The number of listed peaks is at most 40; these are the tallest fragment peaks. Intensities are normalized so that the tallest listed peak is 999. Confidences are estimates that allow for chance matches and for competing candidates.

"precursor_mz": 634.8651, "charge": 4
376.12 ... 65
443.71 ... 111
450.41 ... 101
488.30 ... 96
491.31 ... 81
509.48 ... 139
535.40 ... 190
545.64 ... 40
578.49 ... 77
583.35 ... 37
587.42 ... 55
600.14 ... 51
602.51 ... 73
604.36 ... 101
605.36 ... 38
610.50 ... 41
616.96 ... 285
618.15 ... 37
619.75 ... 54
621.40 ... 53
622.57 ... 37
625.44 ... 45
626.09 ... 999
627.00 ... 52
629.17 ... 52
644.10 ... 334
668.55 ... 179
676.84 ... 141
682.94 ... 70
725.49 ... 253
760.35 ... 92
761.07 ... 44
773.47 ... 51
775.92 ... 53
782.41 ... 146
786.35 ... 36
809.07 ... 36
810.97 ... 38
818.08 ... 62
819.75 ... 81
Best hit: (tmt)-ELQSVLSTYLRPLQTSDK(tmt) [99%]
Modified residues: a TMT 6/10/11-plex tag on the N-terminus and a TMT 6/10/11-plex tag on K18
Formula: C107[13C]8H192N26[15N]2O35
Error: -0.0 ppm
Matched intensity: 56%
Bonds covered: 8 of 17
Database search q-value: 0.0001
Protein: Rho guanine nucleotide exchange factor 7 (Arhgef7, Q9ES28)
Organism: Mus musculus
Measured neutral mass: 2535.431 Da
Order not shown by the fragments: E1-V5, L10-R11, L13-S16, D17-K18
Ions assigned: y2 491.31 | y7 2+ 509.48 | y9 2+ 644.10 | y10 2+ 725.49 | y11 2+ 775.92 | y12 2+ 819.75 | b5 786.35 | b6 2+ 450.41 | b9 2+ 626.09 | b11 2+ 760.35 | b12 2+ 809.07 | b3-NH3 583.35 | b9-H2O 2+ 616.96

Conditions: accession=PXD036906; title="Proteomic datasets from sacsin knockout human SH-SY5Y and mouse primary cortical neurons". The sample under study is from Mus musculus. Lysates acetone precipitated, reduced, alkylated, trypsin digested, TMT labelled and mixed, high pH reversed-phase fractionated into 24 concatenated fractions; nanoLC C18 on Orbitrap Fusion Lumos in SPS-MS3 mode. Digestion was done with trypsin. These are CID spectra. MS2 resolution: low (0.5 m/z tolerance).